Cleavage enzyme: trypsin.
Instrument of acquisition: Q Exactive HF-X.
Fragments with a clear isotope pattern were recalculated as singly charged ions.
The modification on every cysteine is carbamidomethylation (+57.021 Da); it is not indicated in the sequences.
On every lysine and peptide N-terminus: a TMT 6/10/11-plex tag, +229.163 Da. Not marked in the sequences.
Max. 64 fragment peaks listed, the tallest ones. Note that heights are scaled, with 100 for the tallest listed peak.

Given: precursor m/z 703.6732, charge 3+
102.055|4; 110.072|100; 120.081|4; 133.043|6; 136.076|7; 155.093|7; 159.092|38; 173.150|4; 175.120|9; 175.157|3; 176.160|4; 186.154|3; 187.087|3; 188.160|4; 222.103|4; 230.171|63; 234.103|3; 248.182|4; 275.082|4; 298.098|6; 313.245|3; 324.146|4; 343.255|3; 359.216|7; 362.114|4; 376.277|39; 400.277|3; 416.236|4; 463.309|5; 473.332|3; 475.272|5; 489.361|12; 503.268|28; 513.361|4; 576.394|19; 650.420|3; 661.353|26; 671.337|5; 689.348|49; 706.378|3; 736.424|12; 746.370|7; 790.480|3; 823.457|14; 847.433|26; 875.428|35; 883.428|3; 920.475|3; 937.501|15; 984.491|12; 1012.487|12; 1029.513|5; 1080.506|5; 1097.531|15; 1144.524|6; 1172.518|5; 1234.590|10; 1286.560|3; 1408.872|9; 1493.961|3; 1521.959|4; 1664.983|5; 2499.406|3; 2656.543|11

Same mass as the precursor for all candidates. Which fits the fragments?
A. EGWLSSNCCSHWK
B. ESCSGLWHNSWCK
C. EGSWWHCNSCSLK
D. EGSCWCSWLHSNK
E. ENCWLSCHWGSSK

Candidate C. Matched b and y ions: 3 for A, 2 for B, 16 for C, 4 for D and 3 for E.

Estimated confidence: secure
Ion assignments: imm H at 110.072; intact tag at 230.171; b_4 at 689.348; y_1 at 376.277; imm W at 159.092; b_5 at 875.428; b_3 at 503.268; a_5 at 847.433; a_4 at 661.353; y_3 at 576.394; y_7 at 1097.531; y_6 at 937.501; y_5 at 823.457; b_6 at 1012.487; y_2 at 489.361; a_6 at 984.491; y_4 at 736.424; y_8 at 1234.590; b_1 at 359.216; HC internal at 298.098; imm C(cam) at 133.043; a_7 at 1144.524; b_4-H2O at 671.337; a_3 at 475.272; b_7 at 1172.518; y_7-NH3 at 1080.506; CN internal at 275.082; imm E at 102.055; WH internal at 324.146; b_2 at 416.236; CNS internal at 362.114; y_6-NH3 at 920.475; b_8 at 1286.560